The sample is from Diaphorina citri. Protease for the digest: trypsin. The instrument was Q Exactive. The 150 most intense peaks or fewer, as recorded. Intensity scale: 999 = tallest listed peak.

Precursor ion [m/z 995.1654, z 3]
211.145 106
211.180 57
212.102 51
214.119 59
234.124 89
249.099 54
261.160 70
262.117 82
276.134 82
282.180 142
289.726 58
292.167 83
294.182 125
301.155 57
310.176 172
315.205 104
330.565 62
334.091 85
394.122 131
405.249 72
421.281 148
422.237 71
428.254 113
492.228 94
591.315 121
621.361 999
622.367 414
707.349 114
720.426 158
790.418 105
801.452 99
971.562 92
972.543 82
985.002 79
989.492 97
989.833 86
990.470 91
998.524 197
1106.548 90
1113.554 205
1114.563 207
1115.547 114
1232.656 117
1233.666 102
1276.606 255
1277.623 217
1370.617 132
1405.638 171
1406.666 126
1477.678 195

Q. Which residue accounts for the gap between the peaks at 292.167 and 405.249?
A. Gap: 113.082 | Match: leucine or isoleucine (L/I) | Residue mass: 113.084

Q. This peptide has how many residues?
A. A total of 25 residues.

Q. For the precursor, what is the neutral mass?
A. First m/z − 1.00728, then × 3: 2982.474 Da.

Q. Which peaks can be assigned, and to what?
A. y2+ +YK = 310.176 | y5+ +PTL = 621.361 | y6+ +V = 720.426 | y8+ +DY = 998.524 | y9+ +D = 1113.554 | y10+ +Y = 1276.606 | y11+ +E = 1405.638 | b2+ +YK = 292.167 | b3+ +L = 405.249 | b5+ +GE = 591.315 | b7+ +PI = 801.452 | b9+ +AV = 971.562 | b11+ +NF = 1232.656 | prec-NH3+++ = 989.492 | int. PI = 211.145 | int. VN = 214.119 | int. NF-CO = 234.124 | int. NF = 262.117 | int. FQ = 276.134 | int. PIA = 282.180 | int. YDD = 394.122 | int. KLGE = 428.254 | y5+ isotope = 622.367 | prec-NH3+++ isotope = 989.833 | y9+ isotope = 1114.563 | b11+ isotope = 1233.666

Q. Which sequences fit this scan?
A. YKLGEPIAVNFFQAEYDDYVPTLYK (prob. 99%)

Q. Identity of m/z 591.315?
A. The m/z 591.315 peak is b5+, meaning the first 5 residues (YKLGE), charge 1+.

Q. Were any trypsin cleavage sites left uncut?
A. 1 missed: after K2.

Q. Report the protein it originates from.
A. Uncharacterized protein LOC103511519 (LOC103511519, A0A1S3D4U3), residues 573 to 597 (other genes whose proteins hold it: 1).